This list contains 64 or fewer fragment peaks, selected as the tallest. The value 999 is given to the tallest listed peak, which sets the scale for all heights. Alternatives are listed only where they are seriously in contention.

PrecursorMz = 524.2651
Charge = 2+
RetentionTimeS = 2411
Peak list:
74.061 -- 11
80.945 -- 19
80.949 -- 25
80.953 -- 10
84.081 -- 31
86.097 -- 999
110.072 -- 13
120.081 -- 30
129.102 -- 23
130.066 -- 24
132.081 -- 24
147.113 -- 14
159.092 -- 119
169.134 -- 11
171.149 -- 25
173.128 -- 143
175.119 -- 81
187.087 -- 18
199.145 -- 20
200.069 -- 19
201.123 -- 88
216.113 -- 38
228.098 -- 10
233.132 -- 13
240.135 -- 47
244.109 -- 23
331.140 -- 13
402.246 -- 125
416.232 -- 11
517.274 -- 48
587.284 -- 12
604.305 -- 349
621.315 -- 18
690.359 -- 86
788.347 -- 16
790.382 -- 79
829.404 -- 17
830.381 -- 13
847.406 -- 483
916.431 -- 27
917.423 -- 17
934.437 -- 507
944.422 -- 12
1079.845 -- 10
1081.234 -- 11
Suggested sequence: ISGWSDNLR
Assignment confidence: 0.99
Mods: none
Monoisotopic mass: 1046.5145 Da
Share of listed intensity explained: 86%
Bonds covered: 7 of 8
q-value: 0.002
Measured neutral mass: 1046.516 Da
Termini: one end was not made by the enzyme
Assigned peaks: 86.097 imm(L/I); 934.437 y8; 847.406 y7; 604.305 y5; 173.128 a2; 402.246 y3; 159.092 imm(W); 201.123 b2; 175.119 y1; 790.382 y6; 517.274 y4; 240.135 b3-18; 216.113 int GW-28; 916.431 y8-18; 244.109 int GW; 830.381 y7-17; 331.140 int SGW; 587.284 y5-17

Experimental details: Sample from Schistosoma mansoni. Sample conditions: material: esophageal fragment; time: adult, 45 days after mouse infection. The proteins had been digested by trypsin.